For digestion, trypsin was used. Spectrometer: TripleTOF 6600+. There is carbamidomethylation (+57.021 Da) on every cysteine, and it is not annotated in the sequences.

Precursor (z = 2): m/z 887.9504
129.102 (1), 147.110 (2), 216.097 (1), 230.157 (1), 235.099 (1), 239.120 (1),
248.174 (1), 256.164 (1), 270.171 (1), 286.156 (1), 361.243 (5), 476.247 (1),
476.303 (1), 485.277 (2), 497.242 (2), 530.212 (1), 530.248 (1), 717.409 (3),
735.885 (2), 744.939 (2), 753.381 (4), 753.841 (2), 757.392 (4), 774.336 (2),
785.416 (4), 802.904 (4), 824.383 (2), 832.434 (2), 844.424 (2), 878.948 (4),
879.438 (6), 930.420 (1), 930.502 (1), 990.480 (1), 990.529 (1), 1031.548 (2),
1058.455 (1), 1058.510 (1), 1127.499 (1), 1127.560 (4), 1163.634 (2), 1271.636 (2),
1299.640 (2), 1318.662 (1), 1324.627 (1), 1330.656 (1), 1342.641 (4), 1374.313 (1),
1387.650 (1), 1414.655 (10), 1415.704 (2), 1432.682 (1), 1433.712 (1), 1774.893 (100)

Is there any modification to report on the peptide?
No modifications to list.

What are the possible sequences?
* LGVYSQHSADQLDLTK [probable, 90%]
* IGVYSQHSADQLDLTK [outside chance, 10%]
The sequence fits with Ile and with Leu.

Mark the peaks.
precursor at 1774.893; b13 at 1414.655; precursor-17(2+) at 879.438; y3 at 361.243; y14(2+) at 802.904; precursor-18(2+) at 878.948; y10 at 1127.560; y12 at 1342.641; y6 at 717.409; y1 at 147.110; y7 at 832.434; a12 at 1271.636; b12 at 1299.640; y9 at 990.529; b10 at 1058.510; y1-18 at 129.102; y12-18 at 1324.627

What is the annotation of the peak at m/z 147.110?
m/z 147.110 corresponds to y1, i.e. the last residue (K), charge 1+.

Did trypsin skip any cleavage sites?
No missed sites.